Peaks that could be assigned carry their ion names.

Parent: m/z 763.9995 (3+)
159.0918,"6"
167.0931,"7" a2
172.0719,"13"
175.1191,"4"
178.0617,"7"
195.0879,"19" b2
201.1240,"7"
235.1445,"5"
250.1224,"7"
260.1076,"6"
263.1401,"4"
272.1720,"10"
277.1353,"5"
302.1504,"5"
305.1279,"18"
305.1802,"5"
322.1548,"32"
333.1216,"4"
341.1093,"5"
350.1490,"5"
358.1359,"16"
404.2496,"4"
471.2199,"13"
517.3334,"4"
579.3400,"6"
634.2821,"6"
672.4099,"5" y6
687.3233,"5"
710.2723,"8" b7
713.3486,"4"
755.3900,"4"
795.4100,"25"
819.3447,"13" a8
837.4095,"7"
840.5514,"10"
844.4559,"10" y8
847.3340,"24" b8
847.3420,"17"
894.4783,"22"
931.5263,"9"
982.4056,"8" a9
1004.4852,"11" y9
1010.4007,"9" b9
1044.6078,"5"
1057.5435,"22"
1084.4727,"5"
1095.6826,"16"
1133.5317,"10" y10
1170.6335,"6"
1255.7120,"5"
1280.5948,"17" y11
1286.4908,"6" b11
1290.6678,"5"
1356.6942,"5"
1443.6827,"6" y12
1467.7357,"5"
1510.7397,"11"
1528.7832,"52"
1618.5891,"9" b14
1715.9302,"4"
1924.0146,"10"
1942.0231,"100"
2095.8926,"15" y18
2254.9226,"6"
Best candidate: GHDDLGDHYFEC(cam)GDLNNALK, probable
Formula: C97H140N28O35S; Monoisotopic mass: 2288.9757 Da; Mass error: +0.4 ppm; Backbone bonds with an ion: 8 of 19; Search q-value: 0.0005; Protein: PCI domain-containing protein (NEMVEDRAFT_v1g189928, A7SHI2); Species: Nematostella vectensis; Observed mass: 2288.977 Da

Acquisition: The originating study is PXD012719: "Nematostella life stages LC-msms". The sample originates from Nematostella vectensis. The protein sample was treated with trypsin for digestion. The spectra were recorded on Q Exactive. Peaks come from MaxQuant's processed lists, in which most multiply charged fragments are given as 1+.